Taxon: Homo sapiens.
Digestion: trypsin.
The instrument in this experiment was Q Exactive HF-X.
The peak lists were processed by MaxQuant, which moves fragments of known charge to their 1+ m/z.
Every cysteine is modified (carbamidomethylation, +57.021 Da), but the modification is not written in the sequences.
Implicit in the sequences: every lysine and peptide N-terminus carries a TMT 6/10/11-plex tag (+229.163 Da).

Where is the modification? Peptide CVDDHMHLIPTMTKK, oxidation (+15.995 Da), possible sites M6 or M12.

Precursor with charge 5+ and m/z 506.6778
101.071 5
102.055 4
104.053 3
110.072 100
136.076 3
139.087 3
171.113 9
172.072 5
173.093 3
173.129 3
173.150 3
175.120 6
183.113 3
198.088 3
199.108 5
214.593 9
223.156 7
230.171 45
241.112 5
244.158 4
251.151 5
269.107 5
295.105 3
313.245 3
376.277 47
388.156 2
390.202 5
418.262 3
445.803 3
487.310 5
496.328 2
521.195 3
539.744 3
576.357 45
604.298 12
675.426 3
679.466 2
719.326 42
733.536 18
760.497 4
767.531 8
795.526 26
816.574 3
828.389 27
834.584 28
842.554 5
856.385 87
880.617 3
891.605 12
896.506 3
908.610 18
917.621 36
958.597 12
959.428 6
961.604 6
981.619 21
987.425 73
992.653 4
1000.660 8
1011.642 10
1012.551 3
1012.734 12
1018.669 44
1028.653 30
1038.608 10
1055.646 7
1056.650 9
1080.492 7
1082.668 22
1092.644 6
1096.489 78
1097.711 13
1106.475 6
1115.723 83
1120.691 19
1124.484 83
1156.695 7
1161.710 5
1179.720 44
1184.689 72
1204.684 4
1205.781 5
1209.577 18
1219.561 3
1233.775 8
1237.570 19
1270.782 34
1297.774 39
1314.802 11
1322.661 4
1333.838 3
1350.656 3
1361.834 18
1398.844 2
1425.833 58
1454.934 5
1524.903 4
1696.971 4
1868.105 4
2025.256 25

The site is M12: CVDDHMHLIPTM[+15.9949]TKK. A fit to b6 at 987.425, b7 at 1124.484 and y6 at 1179.720 is obtained with M12 and not with M6.

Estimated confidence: almost certain
Annotated peaks:
104.05: imm(M)
110.07: imm(H)
230.17: whole tag
376.28: y1
390.20: b1
521.20: internal DHMH
604.30: b3
719.33: b4
733.54: y2
816.57: y3-H2O
828.39: a5
834.58: y3
856.39: b5
917.62: y4-CH4SO
959.43: a6
981.62: y4
987.43: b6
1012.55: y13-NH3 2+
1018.67: y5-CH4SO
1082.67: y5
1096.49: a7
1106.48: b7-H2O
1115.72: y6-CH4SO
1124.48: b7
1161.71: y6-H2O
1179.72: y6
1209.58: a8
1219.56: b8-H2O
1237.57: b8
1322.66: a9
1350.66: b9